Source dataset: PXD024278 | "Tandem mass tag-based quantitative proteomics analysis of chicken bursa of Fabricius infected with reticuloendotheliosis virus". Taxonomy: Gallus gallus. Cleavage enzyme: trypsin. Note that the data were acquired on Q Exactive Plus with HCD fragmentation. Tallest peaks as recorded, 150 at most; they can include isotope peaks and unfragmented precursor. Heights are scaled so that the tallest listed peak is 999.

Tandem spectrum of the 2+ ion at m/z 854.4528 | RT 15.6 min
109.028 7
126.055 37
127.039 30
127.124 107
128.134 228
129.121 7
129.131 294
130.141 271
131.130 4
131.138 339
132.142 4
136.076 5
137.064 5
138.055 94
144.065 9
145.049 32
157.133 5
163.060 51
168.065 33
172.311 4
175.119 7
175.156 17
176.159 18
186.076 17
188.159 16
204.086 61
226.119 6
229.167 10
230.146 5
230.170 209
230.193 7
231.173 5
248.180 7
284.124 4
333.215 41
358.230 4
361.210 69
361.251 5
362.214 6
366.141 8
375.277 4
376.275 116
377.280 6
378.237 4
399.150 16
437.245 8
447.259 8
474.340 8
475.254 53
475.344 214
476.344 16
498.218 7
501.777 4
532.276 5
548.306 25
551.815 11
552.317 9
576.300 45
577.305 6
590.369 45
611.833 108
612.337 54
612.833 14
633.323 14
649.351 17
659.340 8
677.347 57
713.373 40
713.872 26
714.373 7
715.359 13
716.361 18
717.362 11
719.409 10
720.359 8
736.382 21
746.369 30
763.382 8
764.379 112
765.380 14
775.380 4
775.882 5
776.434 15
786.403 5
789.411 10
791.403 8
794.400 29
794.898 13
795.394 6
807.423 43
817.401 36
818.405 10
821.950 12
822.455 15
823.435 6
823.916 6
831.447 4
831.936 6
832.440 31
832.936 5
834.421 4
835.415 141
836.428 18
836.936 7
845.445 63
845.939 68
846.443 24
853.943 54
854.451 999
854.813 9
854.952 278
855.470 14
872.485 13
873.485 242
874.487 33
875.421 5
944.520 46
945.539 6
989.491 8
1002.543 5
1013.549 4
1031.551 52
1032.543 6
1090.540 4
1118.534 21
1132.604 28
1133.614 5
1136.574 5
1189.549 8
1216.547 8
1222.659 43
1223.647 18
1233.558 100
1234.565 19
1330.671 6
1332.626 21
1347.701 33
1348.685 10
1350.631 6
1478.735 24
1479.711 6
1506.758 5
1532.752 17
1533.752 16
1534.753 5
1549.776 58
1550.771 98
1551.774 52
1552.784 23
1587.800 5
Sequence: (+229.16)-MNTTSAPGEDVK(+229.16), probability 99%
PTMs: a TMT 6/10/11-plex tag on the N-terminus and a TMT 6/10/11-plex tag on K12
Formula: C66[13C]8H124N16[15N]2O25S
Mass error: -0.3 ppm
Share of listed intensity explained: 75%
Backbone bonds with an ion: 11 of 11
From protein: Dedicator of cytokinesis 2 (DOCK2, A0A8V0Y6F6)
Taxon: Gallus gallus
Observed mass: 1706.891 Da
Stretches of unproven order: none
Interpreted peaks: reporter ion 127.124, reporter ion 128.134, reporter ion 129.131, reporter ion 130.141, reporter ion 131.130, reporter ion 131.138, reporter ion M+1 132.142, internal-APG 226.119, tag ion 230.170, tag ion M+1 231.173, internal-PGE 284.124, a1+ 333.215, b1+ 361.210, b1+ M+1 362.214, y1+ 376.275, y1+ M+1 377.280, internal-PGED 399.150, y6++ 437.245, a2+ 447.259, b2+ 475.254, y2+ 475.344, y2+ M+1 476.344, internal-PGEDV 498.218, a3+ 548.306, b3+ 576.300, b3+ M+1 577.305, y3+ 590.369, a4+ 649.351, b4-H2O+ 659.340, b4+ 677.347, y4+ 719.409, a5+ 736.382, b5-H2O+ 746.369, b5+ 764.379, b5+ M+1 765.380, y5+ 776.434, a6+ 807.423, b6-H2O+ 817.401, b6-H2O+ M+1 818.405, b6+ 835.415, p-H2O++ 845.445, p-H2O++ M+1 845.939, p-H2O++ M+2 846.443, p++ 854.451, p++ M+1 854.952, y6+ 873.485, y6+ M+1 874.487, y7+ 944.520, b8+ 989.491, y8-H2O+ 1013.549, y8+ 1031.551, a9+ 1090.540, b9+ 1118.534, y9+ 1132.604, y9+ M+1 1133.614, b10+ 1233.558, b10+ M+1 1234.565, y11-NH3+ 1330.671, b11+ 1332.626, y11+ 1347.701